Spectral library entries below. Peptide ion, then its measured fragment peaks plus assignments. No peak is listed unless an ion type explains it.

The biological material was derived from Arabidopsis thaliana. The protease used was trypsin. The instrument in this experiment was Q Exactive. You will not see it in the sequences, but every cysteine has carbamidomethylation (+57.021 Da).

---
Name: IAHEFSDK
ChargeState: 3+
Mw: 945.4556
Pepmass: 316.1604
mz_array: [209.1040, 381.6760, 129.1030, 147.1140, 625.2850, 181.1090, 130.0870, 349.1730, 338.1470, 496.2420, 262.1410, 607.2750, 120.0820, 267.1090, 226.1200, 320.1370, 239.1150, 249.1250, 331.1630, 249.0990, 485.2160, 322.1880, 478.2280, 762.3430, 277.1190, 372.6750, 245.1120, 259.1090, 244.1300, 175.0880]
intensity_array: [999, 666, 539, 532, 527, 389, 376, 342, 329, 290, 236, 230, 195, 194, 99, 69, 43, 43, 41, 35, 33, 32, 32, 32, 31, 30, 29, 28, 28, 24]
label: ["int(AH)", "y6^2", "y1-H2O", "y1", "y5", "int(AH-CO)", "y1-NH3", "y3", "int(AHE)", "y4", "y2", "y5-H2O", "Imm-F", "int(HE)", "b4^2", "int(AHE-H2O)", "int(HE-CO)", "int(EF-CO)", "y3-H2O", "int(HE-H2O)", "int(AHEF)", "b3", "y4-H2O", "y6", "int(EF)", "y6-H2O^2", "y2-NH3", "int(EF-H2O)", "y2-H2O", "y3^2"]
P(correct): 99%